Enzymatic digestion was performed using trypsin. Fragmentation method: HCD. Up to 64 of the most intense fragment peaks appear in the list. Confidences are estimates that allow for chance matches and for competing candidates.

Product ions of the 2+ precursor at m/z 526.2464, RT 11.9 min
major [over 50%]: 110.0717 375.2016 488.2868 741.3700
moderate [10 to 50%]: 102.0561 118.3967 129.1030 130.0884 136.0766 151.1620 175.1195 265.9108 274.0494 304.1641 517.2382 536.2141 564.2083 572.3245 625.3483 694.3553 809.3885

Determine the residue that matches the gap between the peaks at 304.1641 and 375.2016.
Observed difference: 71.0375. Matching residue: alanine (A). Residue mass: 71.0371.

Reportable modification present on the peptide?
Yes, it is modified: cyclisation to pyroglutamate on the N-terminus.

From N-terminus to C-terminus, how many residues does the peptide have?
9 residues.

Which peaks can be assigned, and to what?
mz,ion
175.1195,y(1) +R
304.1641,y(2) +E
375.2016,y(3) +A
488.2868,y(4) +L
625.3483,y(5) +H
564.2083,b(5)
536.2141,a(5)
517.2382,precursor-H2O²⁺
102.0561,E immonium
110.0717,H immonium

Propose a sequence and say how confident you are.
(-17.03)-QADEHLAER
P(correct): 0.99

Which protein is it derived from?
Probable alcohol acetyltransferase (IMO32, P53219), residues 211 to 219.